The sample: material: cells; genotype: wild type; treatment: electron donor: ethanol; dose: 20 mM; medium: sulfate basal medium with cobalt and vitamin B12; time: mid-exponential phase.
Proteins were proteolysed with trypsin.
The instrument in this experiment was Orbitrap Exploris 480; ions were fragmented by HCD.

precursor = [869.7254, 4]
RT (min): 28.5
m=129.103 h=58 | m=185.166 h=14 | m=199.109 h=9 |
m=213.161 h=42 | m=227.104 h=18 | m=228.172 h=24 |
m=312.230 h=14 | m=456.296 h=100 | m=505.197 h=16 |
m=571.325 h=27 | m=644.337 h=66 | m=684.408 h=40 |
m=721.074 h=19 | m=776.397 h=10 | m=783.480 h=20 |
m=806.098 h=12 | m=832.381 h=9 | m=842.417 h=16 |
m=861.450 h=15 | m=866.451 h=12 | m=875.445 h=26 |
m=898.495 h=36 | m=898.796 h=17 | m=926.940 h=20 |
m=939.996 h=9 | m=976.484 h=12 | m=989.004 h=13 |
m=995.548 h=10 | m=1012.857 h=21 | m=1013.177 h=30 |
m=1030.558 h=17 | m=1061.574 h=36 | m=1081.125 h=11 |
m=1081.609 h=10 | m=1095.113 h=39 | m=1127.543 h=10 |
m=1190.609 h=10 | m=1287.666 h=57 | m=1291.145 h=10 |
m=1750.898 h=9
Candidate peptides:
1) VLVKPPTAELRPNQKDSDSLPEYDVLDPALR | 90%
Modified residues: none | Precursor mass error: +10.5 ppm | Explained intensity: 62% | Bonds covered: 11 of 30 | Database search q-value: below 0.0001
Peak assignments:
* 185.166 = a2
* 199.109 = internal PT
* 213.161 = b2
* 227.104 = internal PE
* 228.172 = internal VK
* 312.230 = b3
* 456.296 = y4
* 505.197 = internal PEYD
* 571.325 = y5
* 644.337 = y11++
* 684.408 = y6
* 783.480 = y7
* 898.495 = y8
* 1012.857 = y27+++
* 1061.574 = y9
* 1095.113 = b20++
* 1190.609 = y10
* 1287.666 = y11